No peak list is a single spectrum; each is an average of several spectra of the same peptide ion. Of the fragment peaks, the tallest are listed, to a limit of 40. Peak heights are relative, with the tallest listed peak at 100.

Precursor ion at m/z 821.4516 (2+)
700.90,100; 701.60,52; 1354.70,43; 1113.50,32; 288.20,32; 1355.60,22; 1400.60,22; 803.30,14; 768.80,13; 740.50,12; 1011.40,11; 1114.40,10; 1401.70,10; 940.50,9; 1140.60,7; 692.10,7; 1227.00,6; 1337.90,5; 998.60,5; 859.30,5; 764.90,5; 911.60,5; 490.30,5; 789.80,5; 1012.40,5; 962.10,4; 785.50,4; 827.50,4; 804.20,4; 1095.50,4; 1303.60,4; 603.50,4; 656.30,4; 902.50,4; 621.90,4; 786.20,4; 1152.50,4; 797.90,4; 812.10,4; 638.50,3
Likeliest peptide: LKPYEALSHLSDLR
Confidence: 99%
Modifications: none
Calculated mass: 1640.8886 Da
Bonds covered: 10 of 13
Organism: Schizosaccharomyces pombe
Residues whose order the peaks leave open: H9-L10, S11-D12, L13-R14
Matched peaks: 700.90 y(12)++; 1354.70 b(12); 288.20 y(2); 1355.60 b(12) isotope; 1400.60 y(12); 740.50 y(6); 1011.40 y(9); 1401.70 y(12) isotope; 940.50 y(8); 1140.60 y(10); 764.90 y(13)++; 490.30 y(4); 1012.40 y(9) isotope; 827.50 y(7); 1303.60 y(11); 902.50 b(8); 1152.50 b(10)

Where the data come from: Sample species: Schizosaccharomyces pombe. Ions fragmented via CID. Fragments were measured at unit resolution, so match them within 0.5 m/z.